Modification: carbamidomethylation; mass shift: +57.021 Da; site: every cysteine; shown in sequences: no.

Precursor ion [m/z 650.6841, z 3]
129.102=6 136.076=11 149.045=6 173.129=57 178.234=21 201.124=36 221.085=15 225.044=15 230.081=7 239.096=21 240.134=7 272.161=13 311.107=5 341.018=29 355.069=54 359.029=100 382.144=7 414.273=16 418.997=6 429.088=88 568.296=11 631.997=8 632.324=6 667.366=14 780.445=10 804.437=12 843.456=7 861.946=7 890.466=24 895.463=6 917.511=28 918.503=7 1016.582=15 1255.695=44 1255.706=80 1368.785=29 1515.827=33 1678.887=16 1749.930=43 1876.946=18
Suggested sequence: TVAYM[Oxidation]LPAAVHIVHQQR
Estimated probability: 99%
Mods: oxidation on M5
Molecular formula: C87H140N26O23S
Calculated monoisotopic mass: 1949.0305 Da
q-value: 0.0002
Organism: Trichoplusia ni
Neutral mass: 1949.030 Da
Order taken from the database: T1-V2, P7-A9, H14-R17
Assignments:
568.30	y4
667.37	y5
780.45	y6
917.51	y7
1016.58	y8
1255.71	y11
1368.79	y12
1515.83	y13
1678.89	y14
1749.93	y15
201.12	b2
272.16	b3
173.13	a2
240.13	internal-PAA
311.11	internal-YM[Oxidation]
382.14	internal-AYM[Oxidation]
136.08	Imm-Y

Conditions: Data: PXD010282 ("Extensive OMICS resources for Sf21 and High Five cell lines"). Species in the dataset: Spodoptera frugiperda and Trichoplusia ni. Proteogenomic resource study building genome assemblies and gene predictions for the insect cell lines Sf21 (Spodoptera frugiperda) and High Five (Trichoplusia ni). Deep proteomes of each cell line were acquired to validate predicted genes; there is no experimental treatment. Sample conditions: strain: High Five; material: cells; extract: tryptic peptides, high pH reversed-phase prefractionated; method: MaxQuant Andromeda peak list, HCD FTMS. The protease here was trypsin. Where isotope peaks gave a fragment's charge, it was converted to its singly charged m/z.